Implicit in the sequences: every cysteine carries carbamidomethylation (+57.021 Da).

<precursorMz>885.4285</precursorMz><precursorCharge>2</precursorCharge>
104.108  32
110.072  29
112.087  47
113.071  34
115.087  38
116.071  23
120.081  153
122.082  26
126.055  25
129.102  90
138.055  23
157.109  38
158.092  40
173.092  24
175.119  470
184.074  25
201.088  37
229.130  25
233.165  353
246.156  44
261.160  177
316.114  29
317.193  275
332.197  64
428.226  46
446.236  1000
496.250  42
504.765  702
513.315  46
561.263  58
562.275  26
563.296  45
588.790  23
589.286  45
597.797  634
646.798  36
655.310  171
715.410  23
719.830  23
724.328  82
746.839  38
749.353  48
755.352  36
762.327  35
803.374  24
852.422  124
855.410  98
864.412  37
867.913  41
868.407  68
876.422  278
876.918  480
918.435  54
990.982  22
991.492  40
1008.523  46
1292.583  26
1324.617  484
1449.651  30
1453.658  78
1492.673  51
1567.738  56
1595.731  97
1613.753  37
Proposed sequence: FIAEDADRKYDEAAR
Probability: 99%
Elemental formula: C76H116N22O27
Mass error: +2.5 ppm
Matched intensity: 89%
Bond coverage: 13 of 14
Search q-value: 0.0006
Residues the ladder does not order: F1-I2
Assignments:
446.236: y4
504.765: y8^2
597.797: y10^2
1324.617: b11
876.918: p-NH3^2
175.119: y1
233.165: a2
876.422: p-H2O^2
317.193: y3
261.160: b2
655.310: y11^2
120.081: immonium F
852.422: y7
1595.731: b14
724.328: y6
1453.658: b12
332.197: b3
561.263: y5
1567.738: a14
918.435: b8
1492.673: y13-NH3
112.087: immonium R-NH3
428.226: y4-H2O
1008.523: y8
563.296: int. DRKY
589.286: y10-NH3^2
246.156: y2
496.250: y8-NH3^2
158.092: y1-NH3
991.492: y8-NH3
746.839: y13-NH3^2
157.109: y1-H2O
201.088: int. AE
646.798: y11-NH3^2
755.352: y13^2
762.327: b7
316.114: int. AED
562.275: y9^2
1292.583: y11-NH3
229.130: y2-NH3
173.092: int. AE-CO
803.374: y14-NH3^2
588.790: y10-H2O^2
719.830: y12^2

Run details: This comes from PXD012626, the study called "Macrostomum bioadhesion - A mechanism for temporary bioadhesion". Sampled organism(s): Macrostomum lignano. Digestion of the proteins employed trypsin. Instrument = Q Exactive; fragmentation = HCD.